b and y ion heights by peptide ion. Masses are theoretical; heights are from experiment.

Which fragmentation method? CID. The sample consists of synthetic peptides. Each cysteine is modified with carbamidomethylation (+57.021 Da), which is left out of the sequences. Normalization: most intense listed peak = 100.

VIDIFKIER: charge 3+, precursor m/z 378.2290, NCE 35
213.160 12 b2
328.187 2 b3
346.708 3 y5(2+)
403.250 4 y6(2+)
417.246 2 y3
460.764 100 y7(2+)
517.306 27 y8(2+)

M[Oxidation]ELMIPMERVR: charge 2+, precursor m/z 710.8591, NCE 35
274.187 5 y2
277.085 8 b2
390.169 20 b3
394.216 11 y6(2+)
430.288 22 y3
450.758 10 y7(2+)
516.278 7 y8(2+)
521.210 17 b4
559.331 6 y4
572.820 100 y9(2+)
574.269 17 b9(2+)
623.803 3 b10(2+)
634.294 6 b5
637.341 15 y10(2+)
690.372 13 y5
731.347 3 b6
787.424 36 y6
862.387 2 b7
900.508 11 y7
991.430 4 b8
1031.549 3 y8
1147.531 7 b9
1246.599 10 b10
1273.676 3 y10

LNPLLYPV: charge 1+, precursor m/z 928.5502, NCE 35
438.271 3 b4
551.355 9 b5
701.423 11 y6
714.419 100 b6
811.471 5 b7

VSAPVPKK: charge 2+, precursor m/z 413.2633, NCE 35
147.113 3 y1
187.108 16 b2
258.145 3 b3
275.208 3 y2
284.694 12 y5(2+)
320.213 41 y6(2+)
355.198 3 b4
363.729 17 y7(2+)
372.261 22 y3
454.266 4 b5
471.329 5 y4
551.319 2 b6
568.382 100 y5
639.419 51 y6
679.414 3 b7
726.451 24 y7